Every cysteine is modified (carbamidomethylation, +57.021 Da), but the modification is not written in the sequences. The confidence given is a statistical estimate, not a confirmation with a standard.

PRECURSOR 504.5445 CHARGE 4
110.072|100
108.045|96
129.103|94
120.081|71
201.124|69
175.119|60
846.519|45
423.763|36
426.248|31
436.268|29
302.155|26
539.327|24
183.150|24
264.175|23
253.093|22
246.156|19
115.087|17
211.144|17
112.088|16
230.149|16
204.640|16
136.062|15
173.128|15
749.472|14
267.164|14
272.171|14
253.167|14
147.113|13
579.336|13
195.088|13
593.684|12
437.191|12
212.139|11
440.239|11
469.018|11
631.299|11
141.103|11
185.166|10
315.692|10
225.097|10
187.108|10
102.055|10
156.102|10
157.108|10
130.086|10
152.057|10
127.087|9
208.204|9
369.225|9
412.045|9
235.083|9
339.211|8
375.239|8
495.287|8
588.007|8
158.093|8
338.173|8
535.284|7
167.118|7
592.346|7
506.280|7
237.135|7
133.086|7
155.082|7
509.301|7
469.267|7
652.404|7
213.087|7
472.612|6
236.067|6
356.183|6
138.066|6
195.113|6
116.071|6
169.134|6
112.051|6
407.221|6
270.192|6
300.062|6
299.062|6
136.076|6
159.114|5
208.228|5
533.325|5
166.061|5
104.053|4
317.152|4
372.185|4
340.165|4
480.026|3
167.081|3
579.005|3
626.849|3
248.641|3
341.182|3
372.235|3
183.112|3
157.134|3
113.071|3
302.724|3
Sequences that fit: {"LRS(+79.97)PPPIVTKPPILGPPR": 0.99}
PTMs: phosphorylation on S3
Molecular formula: C91H156N25O24P
Mass error: -0.2 ppm
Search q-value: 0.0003
Assigned peaks:
112.09 → imm(R-NH3)
127.09 → b2-NH3²⁺
157.11 → y1-H2O
158.09 → y1-NH3
175.12 → y1
253.17 → b2-NH3
267.16 → b5-H3PO4²⁺
270.19 → b2
272.17 → y2
315.69 → b6-H3PO4²⁺
339.21 → b3-H3PO4
369.23 → y3
372.24 → b7-H3PO4²⁺
375.24 → y7²⁺
423.76 → y8²⁺
426.25 → y4
436.27 → b4-H3PO4
437.19 → b3
533.33 → b5-H3PO4
539.33 → y5
631.30 → b5
652.40 → y6
749.47 → y7
846.52 → y8

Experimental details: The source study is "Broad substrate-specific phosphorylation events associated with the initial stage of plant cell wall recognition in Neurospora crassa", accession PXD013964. Species: Neurospora crassa. Recorded for this sample: strain: FGSC 2489; genotype: wild type; medium: Vogel's salts, pre-grown on 2% sucrose; treatment: D-glucose; dose: 2 mM; time: 2 minute; extract: IMAC phosphopeptide enrichment. Digestion was done with trypsin. MS used: Q Exactive.